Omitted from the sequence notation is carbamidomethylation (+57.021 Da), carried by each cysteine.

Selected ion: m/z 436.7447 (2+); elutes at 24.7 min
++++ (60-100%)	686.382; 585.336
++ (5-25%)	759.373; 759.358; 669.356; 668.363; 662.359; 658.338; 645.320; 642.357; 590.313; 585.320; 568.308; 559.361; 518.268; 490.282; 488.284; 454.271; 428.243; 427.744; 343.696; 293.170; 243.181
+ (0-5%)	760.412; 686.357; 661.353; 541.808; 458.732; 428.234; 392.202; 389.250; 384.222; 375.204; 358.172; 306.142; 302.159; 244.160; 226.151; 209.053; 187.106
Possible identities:
  SVTPLEAR [0.99]
Mods: none
Elemental formula: C37H65N11O13
Precursor error: -1.7 ppm
Intensity explained: 65%
Bond coverage: 4 of 7
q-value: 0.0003
Protein match: DNA-directed RNA polymerase subunit beta (NEF87_002137, A0ABY6HSL7)
Position in protein: 87-94
Measured neutral mass: 871.475 Da
Explained peaks: 375.204: y3, 488.284: y4, 585.336: y5, 293.170: y5++, 686.382: y6, 343.696: y6++, 187.106: b2, 358.172: y3-NH3, 568.308: y5-NH3, 668.363: y6-H2O, 669.356: y6-NH3, 384.222: y7-H2O++, 427.744: precursor-H2O++, 428.234: precursor-NH3++, 428.243: precursor-H2O++ iso1

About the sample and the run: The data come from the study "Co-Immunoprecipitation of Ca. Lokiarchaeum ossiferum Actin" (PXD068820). The sample originates from Candidatus Lokiarchaeum ossiferum. Experimental condition: material: formaldehyde-crosslinked cell lysate; treatment: anti-Lokiactin antibody pull-down; extract: immunoprecipitation, on-bead digest. The proteins had been digested by trypsin. Spectrometer: timsTOF HT.